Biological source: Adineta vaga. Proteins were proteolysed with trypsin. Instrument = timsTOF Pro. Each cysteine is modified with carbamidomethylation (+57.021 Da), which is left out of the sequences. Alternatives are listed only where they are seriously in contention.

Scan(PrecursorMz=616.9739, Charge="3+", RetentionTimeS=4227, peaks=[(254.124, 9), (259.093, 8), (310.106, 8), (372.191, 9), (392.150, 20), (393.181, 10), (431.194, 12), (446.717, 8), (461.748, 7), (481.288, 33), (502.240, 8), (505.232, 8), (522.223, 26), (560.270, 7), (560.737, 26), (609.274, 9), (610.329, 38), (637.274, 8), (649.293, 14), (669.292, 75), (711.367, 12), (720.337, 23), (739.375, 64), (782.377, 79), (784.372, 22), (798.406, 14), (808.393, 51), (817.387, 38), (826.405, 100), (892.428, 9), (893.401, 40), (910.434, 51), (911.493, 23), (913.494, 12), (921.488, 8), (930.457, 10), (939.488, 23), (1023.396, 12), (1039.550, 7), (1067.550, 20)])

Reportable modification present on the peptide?
No modifications to list.

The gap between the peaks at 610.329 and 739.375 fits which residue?
Between the peaks lies a gap of 129.046, matching glutamate (E), for which the residue mass is 129.043.

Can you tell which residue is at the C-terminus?
Lysine (K)

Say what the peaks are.
m/z 254.124: b2-NH3
m/z 259.093: EE internal
m/z 393.181: y3
m/z 446.717: y7-H2O(2+)
m/z 481.288: b4
m/z 505.232: LFED internal
m/z 522.223: y4
m/z 610.329: b5
m/z 669.292: y5
m/z 739.375: b6
m/z 782.377: y6
m/z 798.406: a7
m/z 808.393: b7-H2O
m/z 826.405: b7
m/z 892.428: y7-H2O
m/z 893.401: y7-NH3
m/z 910.434: y7
m/z 911.493: a8
m/z 921.488: b8-H2O
m/z 939.488: b8
m/z 1039.550: a9
m/z 1067.550: b9

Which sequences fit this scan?
NRPIEESLQLFEDMK
P(correct): 0.99
Lower-ranked matches: nothing close

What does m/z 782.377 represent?
What appears at m/z 782.377 is y6, namely the last 6 residues (LFEDMK), charge 1+.

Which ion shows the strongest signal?
Ion: b7. m/z: 826.405. Corresponds to the first 7 residues (NRPIEES), charge 1+.